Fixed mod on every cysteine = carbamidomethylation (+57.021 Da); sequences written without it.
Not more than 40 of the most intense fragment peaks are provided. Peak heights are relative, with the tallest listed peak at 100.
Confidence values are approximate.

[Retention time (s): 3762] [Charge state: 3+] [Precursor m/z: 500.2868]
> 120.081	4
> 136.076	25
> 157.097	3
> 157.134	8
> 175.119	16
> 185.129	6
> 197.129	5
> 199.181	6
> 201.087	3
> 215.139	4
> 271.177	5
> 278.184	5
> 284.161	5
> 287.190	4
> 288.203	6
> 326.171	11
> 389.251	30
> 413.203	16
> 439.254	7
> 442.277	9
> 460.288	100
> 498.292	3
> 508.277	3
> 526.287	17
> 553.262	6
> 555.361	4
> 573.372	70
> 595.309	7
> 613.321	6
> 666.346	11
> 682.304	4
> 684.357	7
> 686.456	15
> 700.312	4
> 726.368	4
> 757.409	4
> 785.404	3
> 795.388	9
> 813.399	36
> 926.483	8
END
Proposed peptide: SPVEISAEILATLR (99%)
Modified residues: none
Theoretical neutral mass: 1497.8403 Da
Error: -1.1 ppm
Backbone bonds with an ion: 11 of 13
Taxon: Cupriavidus necator
Peak assignments: {"a2": 157.10, "int LA-CO": 157.13, "y1": 175.12, "int LA": 185.13, "int PV": 197.13, "int AE": 201.09, "int TL": 215.14, "y2-NH3": 271.18, "y5-H2O++": 278.18, "b3": 284.16, "y5++": 287.19, "y2": 288.20, "int PVE": 326.17, "y3": 389.25, "b4": 413.20, "int PVEI": 439.25, "y4-H2O": 442.28, "y4": 460.29, "a5": 498.29, "b5-H2O": 508.28, "b5": 526.29, "y5-H2O": 555.36, "y5": 573.37, "b6-H2O": 595.31, "b6": 613.32, "b7-H2O": 666.35, "b7": 684.36, "y6": 686.46, "a8": 785.40, "b8-H2O": 795.39, "b8": 813.40, "b9": 926.48}

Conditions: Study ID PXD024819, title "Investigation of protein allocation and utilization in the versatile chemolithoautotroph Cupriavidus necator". Biological source: Cupriavidus necator H16. Conditions of this sample: strain: H16 (DSM 428); genome: GCA_000009285.2; material: whole cells; setting: chemostat steady state; medium: minimal medium, ammonium limitation (fructose carbon source); dilution rate: 0.20 per hour. Protease for the digest: trypsin. Spectra were acquired by HCD fragmentation; the instrument was Q Exactive HF.